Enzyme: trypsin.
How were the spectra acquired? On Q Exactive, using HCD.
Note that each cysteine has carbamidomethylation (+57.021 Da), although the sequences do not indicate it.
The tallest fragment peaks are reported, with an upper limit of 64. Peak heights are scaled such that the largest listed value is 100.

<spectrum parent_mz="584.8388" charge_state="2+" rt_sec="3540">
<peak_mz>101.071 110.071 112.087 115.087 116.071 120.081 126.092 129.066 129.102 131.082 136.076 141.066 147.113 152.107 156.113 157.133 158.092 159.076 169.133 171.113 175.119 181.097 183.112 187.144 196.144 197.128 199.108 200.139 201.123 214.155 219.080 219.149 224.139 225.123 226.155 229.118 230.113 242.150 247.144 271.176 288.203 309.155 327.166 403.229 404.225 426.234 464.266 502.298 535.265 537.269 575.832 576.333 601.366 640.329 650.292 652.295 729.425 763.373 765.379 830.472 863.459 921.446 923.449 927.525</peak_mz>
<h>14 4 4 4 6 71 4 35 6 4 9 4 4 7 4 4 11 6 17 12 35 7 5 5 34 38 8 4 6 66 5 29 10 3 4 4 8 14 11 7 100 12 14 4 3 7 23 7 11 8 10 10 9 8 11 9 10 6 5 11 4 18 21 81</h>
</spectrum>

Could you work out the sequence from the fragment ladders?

For precursor m/z 584.8388 and charge 2+: neutral mass 1167.663 Da.

Take water plus a proton (19.018) as the start and read the y series from the C-terminus:
y1 175.119: +156.101 = R
y2 288.203: +113.084 = L/I
y3 403.229: +115.026 = D
y4 502.298: +99.069 = V
y5 601.366: +99.068 = V
y6 729.425: +128.059 = Q
y7 830.472: +101.047 = T
y8 927.525: +97.053 = P
From: last y ion; to: whole peptide (MH+); difference: 241.15 = possibly L/I + Q

What the steps support is [241.15 Da]PTQVVDLR; they leave the rest open. Mass does not tell L from I, so L stands for either.

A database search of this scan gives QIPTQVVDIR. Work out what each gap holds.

The gap of 241.15 is QI, calculated 241.143.
Total: 1167.661 Da calculated, 1167.663 Da from the precursor.

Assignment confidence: secure, 99%
Fragment assignments: a1 at 101.07, R-17 immonium at 112.09, y1-17 at 158.09, internal PT-28 at 171.11, y1 at 175.12, internal PT-18 at 181.10, internal PT at 199.11, internal DI-28 at 201.12, a2 at 214.16, b2-18 at 224.14, b2-17 at 225.12, internal DI at 229.12, internal TQ at 230.11, b2 at 242.15, y2-17 at 271.18, y2 at 288.20, internal PTQ-18 at 309.16, internal PTQ at 327.17, y3 at 403.23, internal PTQV at 426.23, y8(2+) at 464.27, y4 at 502.30, prec-18(2+) at 575.83, prec-18(2+)+i at 576.33, y5 at 601.37, internal PTQVVD at 640.33, y6 at 729.43, y7 at 830.47, b8-18 at 863.46, y8 at 927.53